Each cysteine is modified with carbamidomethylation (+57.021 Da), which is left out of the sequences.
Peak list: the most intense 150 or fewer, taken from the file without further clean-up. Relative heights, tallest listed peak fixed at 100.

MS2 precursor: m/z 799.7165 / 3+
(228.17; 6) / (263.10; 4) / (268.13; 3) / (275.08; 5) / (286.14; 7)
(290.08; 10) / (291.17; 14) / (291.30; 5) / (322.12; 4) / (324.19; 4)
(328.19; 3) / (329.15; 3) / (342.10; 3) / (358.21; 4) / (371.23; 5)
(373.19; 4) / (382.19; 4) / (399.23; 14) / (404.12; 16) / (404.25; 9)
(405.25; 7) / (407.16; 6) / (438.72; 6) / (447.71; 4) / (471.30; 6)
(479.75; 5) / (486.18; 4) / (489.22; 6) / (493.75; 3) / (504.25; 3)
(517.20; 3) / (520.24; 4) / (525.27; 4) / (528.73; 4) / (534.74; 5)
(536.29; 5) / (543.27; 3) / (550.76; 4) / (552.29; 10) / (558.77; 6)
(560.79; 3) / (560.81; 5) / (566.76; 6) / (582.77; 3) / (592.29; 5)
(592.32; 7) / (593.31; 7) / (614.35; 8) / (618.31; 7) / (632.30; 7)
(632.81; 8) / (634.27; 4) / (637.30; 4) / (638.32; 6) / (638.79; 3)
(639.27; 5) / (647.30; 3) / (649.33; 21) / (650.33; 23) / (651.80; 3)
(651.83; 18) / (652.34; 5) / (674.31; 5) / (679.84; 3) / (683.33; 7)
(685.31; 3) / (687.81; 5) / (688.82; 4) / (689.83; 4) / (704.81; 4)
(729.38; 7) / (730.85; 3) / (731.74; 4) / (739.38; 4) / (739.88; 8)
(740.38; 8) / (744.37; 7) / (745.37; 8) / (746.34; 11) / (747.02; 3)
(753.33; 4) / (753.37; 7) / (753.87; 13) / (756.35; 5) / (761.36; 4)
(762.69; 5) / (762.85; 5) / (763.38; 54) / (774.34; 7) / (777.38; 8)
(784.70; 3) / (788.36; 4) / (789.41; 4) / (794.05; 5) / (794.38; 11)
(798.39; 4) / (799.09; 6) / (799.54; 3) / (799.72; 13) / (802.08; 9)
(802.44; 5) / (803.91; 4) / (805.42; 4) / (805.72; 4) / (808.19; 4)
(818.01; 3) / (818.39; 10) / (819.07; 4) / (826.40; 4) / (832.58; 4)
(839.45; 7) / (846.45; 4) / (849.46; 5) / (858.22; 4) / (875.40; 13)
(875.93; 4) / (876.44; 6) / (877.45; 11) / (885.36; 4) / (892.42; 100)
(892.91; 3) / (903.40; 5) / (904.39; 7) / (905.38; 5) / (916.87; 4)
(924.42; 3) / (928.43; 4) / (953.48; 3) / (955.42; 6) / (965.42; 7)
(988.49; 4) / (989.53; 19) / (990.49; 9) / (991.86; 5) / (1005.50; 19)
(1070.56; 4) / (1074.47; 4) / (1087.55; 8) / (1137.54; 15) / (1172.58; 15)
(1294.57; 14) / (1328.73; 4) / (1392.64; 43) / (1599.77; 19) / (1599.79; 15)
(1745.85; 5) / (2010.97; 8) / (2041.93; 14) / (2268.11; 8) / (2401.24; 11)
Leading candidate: VKEIGSDFLNCEIENGGMLGSK
Chance of being right: 99%
Elemental formula: C101H165N27O36S2
Theoretical neutral mass: 2396.1352 Da
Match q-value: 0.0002
Neutral mass: 2396.128 Da
What each peak is: 291.17 [y3 +GSK]; 404.25 [y4 +L]; 592.32 [y6 +GM]; 649.33 [y7 +G]; 763.38 [y8 +N]; 382.19 [y8²⁺]; 892.42 [y9 +E]; 1005.50 [y10 +I]; 1294.57 [y12 +CE]; 704.81 [y13²⁺ +N]; 761.36 [y14²⁺ +L]; 228.17 [b2 +VK]; 614.35 [b6]; 729.38 [b7 +D]; 876.44 [b8 +F]; 438.72 [b8²⁺]; 989.53 [b9 +L]; 552.29 [b10²⁺ +N]; 632.30 [b11²⁺ +C]; 1392.64 [b12 +E]; 753.37 [b13²⁺ +I]; 745.37 [y8-H2O]; 746.34 [y8-NH3]; 373.19 [y8-H2O²⁺]; 875.40 [y9-NH3]; 988.49 [y10-NH3]; 558.77 [y11-H2O²⁺]; 638.79 [y12-H2O²⁺]; 639.27 [y12-NH3²⁺]; 955.42 [y18-H2O²⁺]; 687.81 [b12-H2O²⁺]; 744.37 [b13-H2O²⁺]; 794.05 [precursor-NH3³⁺]; 799.72 [precursor³⁺]; 263.10 [internal-DF]; 275.08 [internal-NC]; 371.23 [internal-KEI]; 404.12 [internal-NCE]; 632.81 [b11²⁺ M+1]; 794.38 [precursor-NH3³⁺ M+1]

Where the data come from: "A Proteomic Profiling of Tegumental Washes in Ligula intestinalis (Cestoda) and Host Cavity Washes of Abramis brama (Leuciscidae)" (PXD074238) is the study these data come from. Proteins were subjected to digestion with trypsin. Mass spectrometer used: timsTOF Pro.